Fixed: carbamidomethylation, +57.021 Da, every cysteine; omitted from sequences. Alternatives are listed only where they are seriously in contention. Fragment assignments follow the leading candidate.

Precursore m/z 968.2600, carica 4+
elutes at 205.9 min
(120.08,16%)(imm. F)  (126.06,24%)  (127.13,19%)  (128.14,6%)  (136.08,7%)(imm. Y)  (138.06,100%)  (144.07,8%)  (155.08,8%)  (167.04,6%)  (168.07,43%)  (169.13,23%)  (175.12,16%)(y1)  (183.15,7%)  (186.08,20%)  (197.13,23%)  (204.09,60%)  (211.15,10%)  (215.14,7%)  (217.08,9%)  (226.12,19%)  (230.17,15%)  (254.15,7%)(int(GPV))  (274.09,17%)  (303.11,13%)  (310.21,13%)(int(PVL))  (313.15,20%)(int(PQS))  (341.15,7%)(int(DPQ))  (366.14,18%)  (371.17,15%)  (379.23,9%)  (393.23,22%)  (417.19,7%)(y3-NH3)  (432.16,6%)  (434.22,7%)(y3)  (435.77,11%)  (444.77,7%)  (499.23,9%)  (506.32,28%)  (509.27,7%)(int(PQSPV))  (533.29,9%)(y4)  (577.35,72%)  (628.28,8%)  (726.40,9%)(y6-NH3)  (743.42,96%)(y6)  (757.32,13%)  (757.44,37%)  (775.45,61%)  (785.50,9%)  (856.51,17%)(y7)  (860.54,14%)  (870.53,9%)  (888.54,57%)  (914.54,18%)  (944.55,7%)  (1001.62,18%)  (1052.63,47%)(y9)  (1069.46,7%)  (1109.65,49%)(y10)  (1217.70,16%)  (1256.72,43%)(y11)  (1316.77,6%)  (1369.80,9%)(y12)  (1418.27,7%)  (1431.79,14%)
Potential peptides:
1. TRYIAPTILTDVDPQSPVM(ox)QEEIFGPVLPIVCVR | strong
Chemical formula: C174H281N43O52S2 | Monoisotopic mass: 3869.0107 Da | Error: +0.0 ppm | Share of listed intensity explained: 29% | Backbone bonds with an ion: 9 of 33 | From protein: Aldehyde dehydrogenase, dimeric NADP-preferring (ALDH3A1, P30838) | Position in protein: 313-346 | Observed mass: 3869.011 Da | Order not fixed by the main ion series: T1-E22, P26-V27, P29-I30, C32-V33

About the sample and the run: Source species: Homo sapiens. Conditions of this sample: material: induced sputum supernatant. Fragmentation used: HCD.